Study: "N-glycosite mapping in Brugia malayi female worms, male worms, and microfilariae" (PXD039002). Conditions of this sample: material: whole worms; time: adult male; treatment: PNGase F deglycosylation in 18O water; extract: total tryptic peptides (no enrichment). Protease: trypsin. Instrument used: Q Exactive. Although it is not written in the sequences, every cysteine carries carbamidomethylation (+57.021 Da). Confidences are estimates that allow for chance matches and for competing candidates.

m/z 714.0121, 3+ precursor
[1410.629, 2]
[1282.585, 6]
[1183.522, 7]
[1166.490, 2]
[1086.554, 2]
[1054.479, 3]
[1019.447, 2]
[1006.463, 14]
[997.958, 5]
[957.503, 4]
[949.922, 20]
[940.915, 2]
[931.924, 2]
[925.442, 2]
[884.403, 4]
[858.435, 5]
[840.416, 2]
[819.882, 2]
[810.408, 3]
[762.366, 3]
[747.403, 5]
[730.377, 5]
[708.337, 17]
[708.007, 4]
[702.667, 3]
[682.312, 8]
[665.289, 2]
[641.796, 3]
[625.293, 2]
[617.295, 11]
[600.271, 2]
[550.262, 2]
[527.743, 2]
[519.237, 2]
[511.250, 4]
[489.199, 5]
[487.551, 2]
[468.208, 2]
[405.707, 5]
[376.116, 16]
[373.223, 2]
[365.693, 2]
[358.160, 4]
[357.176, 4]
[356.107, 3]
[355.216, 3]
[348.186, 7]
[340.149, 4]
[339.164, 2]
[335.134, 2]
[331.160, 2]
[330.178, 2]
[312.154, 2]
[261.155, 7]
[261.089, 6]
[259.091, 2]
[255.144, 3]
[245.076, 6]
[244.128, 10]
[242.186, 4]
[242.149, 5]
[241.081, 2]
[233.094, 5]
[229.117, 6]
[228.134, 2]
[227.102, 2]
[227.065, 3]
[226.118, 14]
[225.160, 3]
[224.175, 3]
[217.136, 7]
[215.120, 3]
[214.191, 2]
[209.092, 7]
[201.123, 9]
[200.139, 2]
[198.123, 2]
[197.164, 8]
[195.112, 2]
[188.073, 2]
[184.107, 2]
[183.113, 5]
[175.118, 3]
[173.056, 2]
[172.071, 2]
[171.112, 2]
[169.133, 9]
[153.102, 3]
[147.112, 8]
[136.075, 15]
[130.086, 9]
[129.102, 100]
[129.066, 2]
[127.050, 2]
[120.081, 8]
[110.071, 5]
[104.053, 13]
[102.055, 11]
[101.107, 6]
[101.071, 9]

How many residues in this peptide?
It contains 18 residues.

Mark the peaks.
imm Q (101.071); a1 (101.107); imm E (102.055); imm M (104.053); y1-18 (129.102); y1-17 (130.086); imm Y (136.075); y1 (147.112); int(GN) (172.071); int(QV-28) (200.139); int(DL-28) (201.123); a2 (214.191); b2-18 (224.175); b2-17 (225.160); int(ED-18) (227.065); int(QV) (228.134); int(DL) (229.117); int(ME-28) (233.094); int(EE-18) (241.081); int(LQ) (242.149); b2 (242.186); y2-17 (244.128); int(ED) (245.076); int(EE) (259.091); int(ME) (261.089); y2 (261.155); y3-18 (330.178); y3-17 (331.160); int(GNY) (335.134); int(EDL-18) (340.149); y3 (348.186); b3-18 (355.216); b6-17^2 (357.176); int(EDL) (358.160); b6^2 (365.693); b3 (373.223); int(MED) (376.116); y7^2 (405.707); int(LMED) (489.199); y4 (511.250); y9^2 (527.743); b5-17 (600.271); b5 (617.295); y5 (625.293); y11^2 (641.796); y6-17 (665.289); y6 (682.312); parent-18^3 (708.007); parent-17^3 (708.337); b6 (730.377); y13^2 (762.366); y7 (810.408); y14^2 (819.882); b7 (858.435); y15^2 (884.403); y8 (925.442); b16-17^2 (931.924); y16-18^2 (940.915); y16^2 (949.922); b8 (957.503); y17-17^2 (997.958); y17^2 (1006.463); y9 (1054.479); b9 (1086.554); y10-17 (1166.490); y10 (1183.522); y11 (1282.585)

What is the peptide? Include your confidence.
KLMEDLQVEEDKGNYSNK
Estimated probability: 99%